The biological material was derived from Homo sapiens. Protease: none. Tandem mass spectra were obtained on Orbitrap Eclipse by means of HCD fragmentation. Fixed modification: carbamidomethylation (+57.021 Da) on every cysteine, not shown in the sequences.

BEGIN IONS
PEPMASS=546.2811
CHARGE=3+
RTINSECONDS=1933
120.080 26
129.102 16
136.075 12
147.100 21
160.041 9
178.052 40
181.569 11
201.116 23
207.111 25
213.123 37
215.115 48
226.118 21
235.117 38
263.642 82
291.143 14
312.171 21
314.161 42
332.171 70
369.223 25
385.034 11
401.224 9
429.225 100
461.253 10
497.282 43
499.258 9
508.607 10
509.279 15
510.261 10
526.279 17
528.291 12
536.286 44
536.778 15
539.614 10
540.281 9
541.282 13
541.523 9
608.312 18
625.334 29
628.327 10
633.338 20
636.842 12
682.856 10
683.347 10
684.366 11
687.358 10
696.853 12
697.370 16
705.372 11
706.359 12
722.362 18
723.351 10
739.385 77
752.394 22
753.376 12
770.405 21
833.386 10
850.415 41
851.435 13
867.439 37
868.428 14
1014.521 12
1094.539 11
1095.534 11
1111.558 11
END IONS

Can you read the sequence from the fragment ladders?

Precursor record: m/z 546.2811 | charge 3+ | neutral mass 1635.821 Da.

Beginning at water plus a proton (19.018), read the y ions from the C-terminus:
y2 213.123: +194.105 = perhaps P + P
y3 369.223: +156.100 = R
y4 497.282: +128.059 = Q
y5 625.334: +128.052 = Q
y6 739.385: +114.051 = N
y7 867.439: +128.054 = Q
y8 1014.521: +147.082 = F
y9 1111.558: +97.037 = P
Last y ion to whole peptide (MH+): 525.27 = unidentified residues

b series, N-terminal end first, starting from the mass of a proton (1.007):
b2 235.117: +234.110 = possibly A + Y, or F + S, or H + P
b3 332.171: +97.054 = P
b4 429.225: +97.054 = P
b5 526.279: +97.054 = P
b7 770.405: +244.126 = possibly F + P, or L/I + M

These steps get as far as [234.110 Da]PPPPFQNQQR[194.105 Da], leaving the gaps open.

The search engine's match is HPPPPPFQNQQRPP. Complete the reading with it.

HP weighs 234.112, for the gap of 234.110.
PP weighs 194.106, for the gap of 194.105.
The peptide's calculated mass is 1635.827 Da.

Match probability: 99%
Peak annotations: y2 = 213.123, y3 = 369.223, y4 = 497.282, y5 = 625.334, y6 = 739.385, y7 = 867.439, y8 = 1014.521, y9 = 1111.558, b2 = 235.117, b3 = 332.171, b4 = 429.225, b4^2+ = 215.115, b5 = 526.279, b5^2+ = 263.642, b6^2+ = 312.171, b7 = 770.405, y5-17 = 608.312, y6-17 = 722.362, y7-17 = 850.415, y9-17 = 1094.539, b3-18 = 314.161, b7-18 = 752.394, prec-18^3+ = 540.281, internal PPPPF = 536.286, internal PPPPPF = 633.338, F immonium = 120.080, y9-17 13C = 1095.534